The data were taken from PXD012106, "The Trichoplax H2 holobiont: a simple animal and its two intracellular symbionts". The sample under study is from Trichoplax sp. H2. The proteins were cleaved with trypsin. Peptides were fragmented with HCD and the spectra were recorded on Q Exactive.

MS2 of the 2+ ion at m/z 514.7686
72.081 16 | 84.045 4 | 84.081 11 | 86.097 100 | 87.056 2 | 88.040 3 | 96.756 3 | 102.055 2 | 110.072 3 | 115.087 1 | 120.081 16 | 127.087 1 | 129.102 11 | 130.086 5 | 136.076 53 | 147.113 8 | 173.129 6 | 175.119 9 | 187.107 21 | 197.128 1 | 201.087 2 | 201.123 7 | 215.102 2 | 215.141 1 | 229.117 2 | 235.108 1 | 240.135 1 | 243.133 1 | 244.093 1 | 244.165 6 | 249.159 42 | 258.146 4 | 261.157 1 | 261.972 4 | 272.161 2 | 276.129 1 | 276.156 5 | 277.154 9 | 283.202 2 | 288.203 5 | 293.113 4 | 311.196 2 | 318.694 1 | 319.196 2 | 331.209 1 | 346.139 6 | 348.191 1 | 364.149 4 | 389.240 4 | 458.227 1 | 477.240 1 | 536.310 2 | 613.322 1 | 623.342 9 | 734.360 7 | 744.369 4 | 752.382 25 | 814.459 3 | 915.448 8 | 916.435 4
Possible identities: {"LYESFLEK": 0.99}
Monoisotopic mass: 1027.5226 Da
Precursor mass error: +0.0 ppm
Share of listed intensity explained: 72%
Backbone bonds with an ion: 7 of 7
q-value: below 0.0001
Protein match: cAMP-dependent protein kinase regulatory subunit (TRIADDRAFT_37279, B3RMG4)
Residues whose order the peaks leave open: none
Peak annotations:
72.081 16 (unassigned) | 84.045 4 (imm E-H2O) | 84.081 11 (imm K-NH3) | 86.097 100 (imm L/I) | 87.056 2 (unassigned) | 88.040 3 (unassigned) | 96.756 3 (unassigned) | 102.055 2 (imm E) | 110.072 3 (unassigned) | 115.087 1 (unassigned) | 120.081 16 (imm F) | 127.087 1 (unassigned) | 129.102 11 (y1-H2O) | 130.086 5 (y1-NH3) | 136.076 53 (imm Y) | 147.113 8 (y1) | 173.129 6 (unassigned) | 175.119 9 (unassigned) | 187.107 21 (unassigned) | 197.128 1 (unassigned) | 201.087 2 (unassigned) | 201.123 7 (unassigned) | 215.102 2 (unassigned) | 215.141 1 (LE-CO internal) | 229.117 2 (unassigned) | 235.108 1 (SF internal) | 240.135 1 (unassigned) | 243.133 1 (LE internal) | 244.093 1 (unassigned) | 244.165 6 (unassigned) | 249.159 42 (a2) | 258.146 4 (y2-H2O) | 261.157 1 (FL internal) | 261.972 4 (unassigned) | 272.161 2 (unassigned) | 276.129 1 (unassigned) | 276.156 5 (y2) | 277.154 9 (b2) | 283.202 2 (unassigned) | 288.203 5 (unassigned) | 293.113 4 (YE internal) | 311.196 2 (unassigned) | 318.694 1 (unassigned) | 319.196 2 (unassigned) | 331.209 1 (unassigned) | 346.139 6 (ESF-H2O internal) | 348.191 1 (SFL internal) | 364.149 4 (ESF internal) | 389.240 4 (y3) | 458.227 1 (y7²⁺) | 477.240 1 (unassigned) | 536.310 2 (y4) | 613.322 1 (unassigned) | 623.342 9 (y5) | 734.360 7 (unassigned) | 744.369 4 (unassigned) | 752.382 25 (y6) | 814.459 3 (unassigned) | 915.448 8 (y7) | 916.435 4 (unassigned)